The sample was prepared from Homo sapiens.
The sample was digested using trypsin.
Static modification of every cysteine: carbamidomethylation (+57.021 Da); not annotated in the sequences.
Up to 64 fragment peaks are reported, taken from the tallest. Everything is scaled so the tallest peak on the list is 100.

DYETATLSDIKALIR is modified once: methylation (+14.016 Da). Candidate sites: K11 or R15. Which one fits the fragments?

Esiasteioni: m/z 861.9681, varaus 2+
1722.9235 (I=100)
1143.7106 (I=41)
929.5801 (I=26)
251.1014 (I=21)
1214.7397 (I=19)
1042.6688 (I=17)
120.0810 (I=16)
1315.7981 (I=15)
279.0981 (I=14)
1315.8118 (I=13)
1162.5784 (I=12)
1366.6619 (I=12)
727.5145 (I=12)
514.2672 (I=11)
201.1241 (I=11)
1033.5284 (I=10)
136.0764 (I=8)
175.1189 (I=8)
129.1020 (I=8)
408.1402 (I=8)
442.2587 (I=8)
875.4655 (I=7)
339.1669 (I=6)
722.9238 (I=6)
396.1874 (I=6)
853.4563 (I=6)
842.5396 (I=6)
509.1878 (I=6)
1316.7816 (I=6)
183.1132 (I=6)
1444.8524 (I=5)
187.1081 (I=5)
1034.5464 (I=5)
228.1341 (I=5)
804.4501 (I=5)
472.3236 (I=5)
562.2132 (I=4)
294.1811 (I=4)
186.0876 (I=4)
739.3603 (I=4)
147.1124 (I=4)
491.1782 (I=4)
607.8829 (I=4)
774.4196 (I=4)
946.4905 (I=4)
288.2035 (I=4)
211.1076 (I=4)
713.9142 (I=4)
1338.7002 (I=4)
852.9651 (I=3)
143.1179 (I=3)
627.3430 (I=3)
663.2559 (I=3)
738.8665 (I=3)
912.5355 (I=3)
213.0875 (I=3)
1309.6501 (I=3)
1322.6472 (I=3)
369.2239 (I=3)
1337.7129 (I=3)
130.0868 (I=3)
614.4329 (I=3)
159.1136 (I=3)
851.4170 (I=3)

K11 is the site: DYETATLSDIK(me)ALIR. For y1 at 175.1189, y2 at 288.2035 and y4 at 472.3236, K11 gives a match and placement on R15 gives none.

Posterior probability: 0.90
Fragment ions: {"1722.9235": "p", "1143.7106": "y10", "929.5801": "y8", "251.1014": "a2", "1214.7397": "y11", "1042.6688": "y9", "1315.7981": "y12", "279.0981": "b2", "727.5145": "y6", "201.1241": "internal-LS", "136.0764": "imm Y", "175.1189": "y1", "408.1402": "b3", "722.9238": "y13++", "853.4563": "p-NH3++", "842.5396": "y7", "509.1878": "b4", "183.1132": "internal-LS-H2O", "1444.8524": "y13", "804.4501": "y14++", "472.3236": "y4", "562.2132": "b5-H2O", "491.1782": "b4-H2O", "607.8829": "y11++", "288.2035": "y2", "713.9142": "y13-H2O++", "852.9651": "p-H2O++", "663.2559": "b6-H2O", "1322.6472": "b12", "614.4329": "y5"}